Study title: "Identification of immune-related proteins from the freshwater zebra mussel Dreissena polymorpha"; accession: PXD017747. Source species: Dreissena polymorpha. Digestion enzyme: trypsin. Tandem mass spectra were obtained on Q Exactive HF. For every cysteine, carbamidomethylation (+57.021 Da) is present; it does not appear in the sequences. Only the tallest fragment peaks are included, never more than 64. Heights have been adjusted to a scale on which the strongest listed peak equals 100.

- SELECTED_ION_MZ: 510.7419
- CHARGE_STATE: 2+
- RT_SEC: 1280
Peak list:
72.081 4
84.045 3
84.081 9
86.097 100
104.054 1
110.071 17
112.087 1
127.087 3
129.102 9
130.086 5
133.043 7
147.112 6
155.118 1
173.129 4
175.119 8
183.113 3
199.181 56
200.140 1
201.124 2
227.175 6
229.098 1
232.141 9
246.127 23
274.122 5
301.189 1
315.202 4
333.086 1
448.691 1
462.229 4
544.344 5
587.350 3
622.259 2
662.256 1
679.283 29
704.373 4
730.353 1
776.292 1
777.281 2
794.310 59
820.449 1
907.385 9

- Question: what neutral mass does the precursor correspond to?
  Computed: 1019.469 Da. Method: (m/z − 1.00728) × 2.

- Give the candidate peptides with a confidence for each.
  1. IIDGCTEGR, 99%

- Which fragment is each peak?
  175.119 -> y1, 232.141 -> y2, 462.229 -> y4, 622.259 -> y5, 679.283 -> y6, 794.310 -> y7, 907.385 -> y8, 227.175 -> b2, 662.256 -> y6-NH3, 776.292 -> y7-H2O, 777.281 -> y7-NH3, 199.181 -> a2, 333.086 -> DGC internal, 84.045 -> immonium E-H2O, 86.097 -> immonium L/I, 112.087 -> immonium R-NH3, 133.043 -> immonium C(cam)